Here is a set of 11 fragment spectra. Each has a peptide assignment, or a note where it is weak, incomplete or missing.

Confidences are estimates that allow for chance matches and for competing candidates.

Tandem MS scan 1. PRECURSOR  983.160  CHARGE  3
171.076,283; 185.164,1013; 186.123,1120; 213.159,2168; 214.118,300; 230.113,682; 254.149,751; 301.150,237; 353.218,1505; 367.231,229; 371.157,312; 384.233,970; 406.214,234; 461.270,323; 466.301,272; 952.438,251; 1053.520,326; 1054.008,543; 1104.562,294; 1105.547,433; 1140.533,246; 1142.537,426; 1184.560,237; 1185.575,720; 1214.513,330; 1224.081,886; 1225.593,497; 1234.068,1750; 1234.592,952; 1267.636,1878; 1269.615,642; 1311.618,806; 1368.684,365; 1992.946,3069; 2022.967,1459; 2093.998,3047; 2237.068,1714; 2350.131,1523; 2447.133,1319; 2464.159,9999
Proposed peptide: VIISAPSADAPMFVMGVNHEK(me)YDNSLK
Est. probability: 0.25
Also possible: VIISAPSADAPMFVMGVNHE(me)KYDNSLK [0.05]; VIISAPSADAPMFVMGVNHEKYD(me)NSLK [0.05]
Localization is not certain.
Assigned peaks (top candidate): a_2+ 185.164 | VN-CO internal 186.123 | b_2+ 213.159 | VN internal 214.118 | PSAD internal 371.157 | y_4+ 461.270 | b_5-H2O+ 466.301 | y_20++ 1140.533 | y_22-NH3++ 1224.081 | y_24++ 1311.618 | y_17+ 2022.967 | y_18+ 2093.998 | y_22-NH3+ 2447.133 | y_22+ 2464.159

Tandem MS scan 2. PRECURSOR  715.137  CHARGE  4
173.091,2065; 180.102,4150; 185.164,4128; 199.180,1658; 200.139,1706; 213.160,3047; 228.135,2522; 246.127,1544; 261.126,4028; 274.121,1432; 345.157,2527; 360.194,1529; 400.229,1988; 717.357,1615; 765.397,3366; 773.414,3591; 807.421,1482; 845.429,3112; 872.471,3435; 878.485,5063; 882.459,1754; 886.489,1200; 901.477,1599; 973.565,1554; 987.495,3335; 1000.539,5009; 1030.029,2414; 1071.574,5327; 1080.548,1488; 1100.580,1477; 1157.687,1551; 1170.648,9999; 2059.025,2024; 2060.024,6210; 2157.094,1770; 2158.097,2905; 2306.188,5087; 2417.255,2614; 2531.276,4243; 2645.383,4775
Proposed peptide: unidentified

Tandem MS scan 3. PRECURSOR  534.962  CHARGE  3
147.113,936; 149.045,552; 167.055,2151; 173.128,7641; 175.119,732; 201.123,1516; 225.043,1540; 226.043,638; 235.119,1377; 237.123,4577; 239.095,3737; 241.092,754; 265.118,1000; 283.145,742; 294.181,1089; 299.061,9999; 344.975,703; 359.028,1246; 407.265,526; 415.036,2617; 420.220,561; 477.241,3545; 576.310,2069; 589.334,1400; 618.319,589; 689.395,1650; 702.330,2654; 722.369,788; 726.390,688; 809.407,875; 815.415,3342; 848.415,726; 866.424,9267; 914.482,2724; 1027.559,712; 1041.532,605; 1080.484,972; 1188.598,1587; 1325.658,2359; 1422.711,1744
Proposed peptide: K(me)SDIDEIVLVGGSTR
Est. probability: 0.50
Also possible: KSDIDE(me)IVLVGGSTR [0.15]; KSDID(me)EIVLVGGSTR [0.10]; KSD(me)IDEIVLVGGSTR [0.10]
Localization is not certain.
Assigned peaks (top candidate): y_1+ 175.119 | y_4+ 420.220 | y_5+ 477.241 | y_6+ 576.310 | y_7+ 689.395 | b_6+ 702.330 | y_14-NH3++ 722.369 | b_7+ 815.415 | b_8+ 914.482 | b_9+ 1027.559

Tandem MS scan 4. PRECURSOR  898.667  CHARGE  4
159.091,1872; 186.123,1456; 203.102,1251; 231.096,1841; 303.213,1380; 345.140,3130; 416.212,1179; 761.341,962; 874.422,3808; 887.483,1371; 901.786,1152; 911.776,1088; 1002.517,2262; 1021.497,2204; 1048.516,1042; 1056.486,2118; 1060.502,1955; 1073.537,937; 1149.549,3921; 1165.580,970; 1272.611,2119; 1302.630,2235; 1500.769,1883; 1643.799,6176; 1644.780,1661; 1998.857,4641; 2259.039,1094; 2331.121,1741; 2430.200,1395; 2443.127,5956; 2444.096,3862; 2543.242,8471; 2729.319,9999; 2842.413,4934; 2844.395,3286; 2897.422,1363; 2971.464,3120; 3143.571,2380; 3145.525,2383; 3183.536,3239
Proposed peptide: FRC(cam)PEALFQPSFLGMESC(cam)GIH(cam)ETTFNSIMK
Est. probability: 0.25
Also possible: FRC(cam)PEALFQPSFLGMESC(cam)GIHETTFNSIM(cam)K [0.05]
Localization is not certain.
Assigned peaks (top candidate): b_6+ 761.341 | b_7+ 874.422 | b_8+ 1021.497 | y_18++ 1056.486 | b_9+ 1149.549 | y_17+ 1998.857 | y_19+ 2259.039 | y_21+ 2443.127

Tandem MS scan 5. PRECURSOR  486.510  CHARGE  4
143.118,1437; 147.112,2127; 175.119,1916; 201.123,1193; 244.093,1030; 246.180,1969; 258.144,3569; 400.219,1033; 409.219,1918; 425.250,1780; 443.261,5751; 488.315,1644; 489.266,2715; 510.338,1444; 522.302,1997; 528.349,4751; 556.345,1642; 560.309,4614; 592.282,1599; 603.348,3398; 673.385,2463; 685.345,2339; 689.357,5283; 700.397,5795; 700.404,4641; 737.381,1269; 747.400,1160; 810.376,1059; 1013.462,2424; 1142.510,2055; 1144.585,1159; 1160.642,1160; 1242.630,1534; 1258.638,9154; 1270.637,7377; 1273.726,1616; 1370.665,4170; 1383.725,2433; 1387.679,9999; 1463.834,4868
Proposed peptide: AK(me)QTLENERGELANEVK
Est. probability: 0.85
Also possible: none close
Assigned peaks: y_1+ 147.112 | EN internal 244.093 | y_2+ 246.180 | b_7++ 400.219 | b_4-H2O+ 425.250 | b_4+ 443.261 | y_4+ 489.266 | a_5+ 528.349 | b_5+ 556.345 | y_5+ 560.309 | y_6+ 673.385 | y_12-H2O++ 685.345 | y_10+ 1144.585 | y_11+ 1258.638 | b_11+ 1270.637 | y_12-NH3+ 1370.665 | b_12+ 1383.725 | y_12+ 1387.679

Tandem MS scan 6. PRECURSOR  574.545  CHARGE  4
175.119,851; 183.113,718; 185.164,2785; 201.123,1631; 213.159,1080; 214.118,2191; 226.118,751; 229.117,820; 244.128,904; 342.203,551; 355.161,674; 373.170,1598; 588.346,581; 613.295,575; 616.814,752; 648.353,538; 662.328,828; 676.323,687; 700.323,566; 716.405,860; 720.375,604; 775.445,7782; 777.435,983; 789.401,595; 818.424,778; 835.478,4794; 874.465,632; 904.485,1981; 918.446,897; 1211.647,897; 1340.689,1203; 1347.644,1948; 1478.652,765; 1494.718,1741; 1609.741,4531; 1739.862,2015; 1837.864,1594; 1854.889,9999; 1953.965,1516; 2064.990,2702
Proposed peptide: LVEVN(deam)GENVEKETHQQVVSR
Est. probability: 0.90
Also possible: LVEVNGEN(deam)VEKETHQQVVSR [0.10]
Localization is not certain.
Assigned peaks (top candidate): y_1+ 175.119 | a_2+ 185.164 | VE-CO internal 201.123 | b_2+ 213.159 | NV internal 214.118 | VE internal 229.117 | b_3+ 342.203 | y_5+ 588.346 | b_12-H2O++ 662.328 | y_6+ 716.405 | y_12++ 720.375 | b_16++ 918.446 | y_10+ 1211.647 | y_11+ 1340.689 | y_15+ 1739.862 | y_16-NH3+ 1837.864 | y_16+ 1854.889 | y_17+ 1953.965 | y_18-H2O+ 2064.990

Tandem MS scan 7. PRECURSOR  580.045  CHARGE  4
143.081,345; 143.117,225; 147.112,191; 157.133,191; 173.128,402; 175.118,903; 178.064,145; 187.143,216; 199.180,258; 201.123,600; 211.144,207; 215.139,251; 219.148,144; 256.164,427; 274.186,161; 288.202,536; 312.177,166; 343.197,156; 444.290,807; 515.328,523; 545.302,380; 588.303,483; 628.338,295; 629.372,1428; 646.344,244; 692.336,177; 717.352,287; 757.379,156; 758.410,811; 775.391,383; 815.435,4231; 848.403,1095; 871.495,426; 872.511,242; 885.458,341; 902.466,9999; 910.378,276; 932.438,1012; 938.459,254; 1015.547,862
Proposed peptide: LTGIK(me)HELQANC(cam)YEEVKDR
Est. probability: 0.30
Also possible: LTGIKHE(me)LQANC(cam)YEEVKDR [0.05]
Localization is not certain.
Assigned peaks (top candidate): y_1+ 175.118 | a_2+ 187.143 | b_2+ 215.139 | y_5-H2O+ 628.338 | y_5+ 646.344 | y_6-H2O+ 757.379 | y_6+ 775.391 | y_7+ 938.459

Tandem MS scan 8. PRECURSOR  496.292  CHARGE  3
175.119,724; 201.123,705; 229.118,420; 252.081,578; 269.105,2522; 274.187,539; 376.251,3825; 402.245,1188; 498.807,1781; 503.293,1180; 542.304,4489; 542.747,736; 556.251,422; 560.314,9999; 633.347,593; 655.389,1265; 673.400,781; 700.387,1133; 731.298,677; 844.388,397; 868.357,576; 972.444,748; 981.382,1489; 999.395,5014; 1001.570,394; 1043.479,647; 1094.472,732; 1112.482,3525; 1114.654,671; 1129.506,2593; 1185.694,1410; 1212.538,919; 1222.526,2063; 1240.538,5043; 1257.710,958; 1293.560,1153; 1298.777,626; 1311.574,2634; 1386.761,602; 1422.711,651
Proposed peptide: TSIAIDTIINQK(me)R
Est. probability: 0.40
Also possible: none close
Assigned peaks: y_1+ 175.119 | y_4-NH3+ 542.304 | y_5-NH3+ 655.389 | y_8+ 1001.570 | y_9+ 1114.654 | y_10+ 1185.694 | y_11+ 1298.777

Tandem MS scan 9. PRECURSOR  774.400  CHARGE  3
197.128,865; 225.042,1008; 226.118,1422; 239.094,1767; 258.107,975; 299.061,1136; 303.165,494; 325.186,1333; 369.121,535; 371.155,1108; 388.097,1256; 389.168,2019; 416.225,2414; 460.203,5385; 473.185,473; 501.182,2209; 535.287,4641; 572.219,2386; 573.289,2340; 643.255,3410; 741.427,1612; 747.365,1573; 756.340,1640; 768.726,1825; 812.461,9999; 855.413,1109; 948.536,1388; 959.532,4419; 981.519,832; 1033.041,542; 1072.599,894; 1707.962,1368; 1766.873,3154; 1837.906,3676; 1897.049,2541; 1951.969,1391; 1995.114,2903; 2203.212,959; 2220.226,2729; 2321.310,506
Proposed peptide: QEILAALEK(me)GC(cam)SFLPDPYQK
Est. probability: 0.30
Also possible: QEILAALE(me)KGC(cam)SFLPDPYQK [0.05]
Localization is not certain.
Assigned peaks (top candidate): b_2+ 258.107 | y_4+ 535.287 | y_6+ 747.365 | parent-NH3+++ 768.726 | y_15+ 1766.873 | y_16+ 1837.906

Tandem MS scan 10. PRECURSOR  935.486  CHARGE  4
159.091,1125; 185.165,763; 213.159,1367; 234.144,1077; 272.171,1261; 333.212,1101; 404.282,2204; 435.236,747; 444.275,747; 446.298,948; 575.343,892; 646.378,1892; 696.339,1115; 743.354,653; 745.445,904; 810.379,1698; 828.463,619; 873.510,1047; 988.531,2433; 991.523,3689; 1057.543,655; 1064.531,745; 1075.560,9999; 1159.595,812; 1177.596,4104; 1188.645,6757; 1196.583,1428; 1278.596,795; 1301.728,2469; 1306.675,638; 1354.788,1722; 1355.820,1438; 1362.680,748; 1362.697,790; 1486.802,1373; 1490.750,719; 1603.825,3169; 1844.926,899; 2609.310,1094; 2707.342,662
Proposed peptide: TVAAPSVFIFPPSDEQLK(me)SGTASVVC(cam)LLNNFYPR
Est. probability: 0.25
Also possible: TVAAPSVFIFPPSDE(me)QLKSGTASVVC(cam)LLNNFYPR [0.05]; TVAAPSVFIFPPSD(me)EQLKSGTASVVC(cam)LLNNFYPR [0.05]
Localization is not certain.
Assigned peaks (top candidate): y_2+ 272.171 | y_3+ 435.236 | y_5+ 696.339 | y_6+ 810.379 | y_9+ 1196.583 | y_23+ 2609.310

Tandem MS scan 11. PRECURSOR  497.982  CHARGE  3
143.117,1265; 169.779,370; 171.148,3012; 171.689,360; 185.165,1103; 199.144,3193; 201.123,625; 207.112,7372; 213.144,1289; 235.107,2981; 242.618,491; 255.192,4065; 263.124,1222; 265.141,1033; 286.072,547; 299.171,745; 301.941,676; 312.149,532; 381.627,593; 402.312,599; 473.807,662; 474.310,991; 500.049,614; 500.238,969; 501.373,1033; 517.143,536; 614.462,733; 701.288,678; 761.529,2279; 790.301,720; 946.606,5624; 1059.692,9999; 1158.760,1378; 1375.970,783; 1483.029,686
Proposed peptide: AYVVLGQFLVLK(me)K
Est. probability: 0.55
Also possible: AYVVLGQFLVLKK(me) [0.30]
Localization is not certain.
Assigned peaks (top candidate): VV-CO internal 171.148 | VV internal 199.144 | a_2+ 207.112 | b_2+ 235.107 | LGQ internal 299.171 | y_3+ 402.312 | y_8++ 473.807 | y_4+ 501.373 | y_5+ 614.462 | y_6+ 761.529 | y_8+ 946.606 | y_9+ 1059.692 | y_10+ 1158.760

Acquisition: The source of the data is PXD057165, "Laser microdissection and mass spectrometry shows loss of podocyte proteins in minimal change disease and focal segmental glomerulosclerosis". organism=Homo sapiens. Observational proteomic study comparing podocyte proteins in laser-microdissected glomeruli from kidney biopsies of adults with minimal change disease and primary focal segmental glomerulosclerosis against membranous nephropathy (proteinuric control) and time-zero kidney transplant biopsies (nonproteinuric control). Each case was processed and analysed separately by label-free LC-MS/MS. The digestion used trypsin. Source instrument: Q Exactive.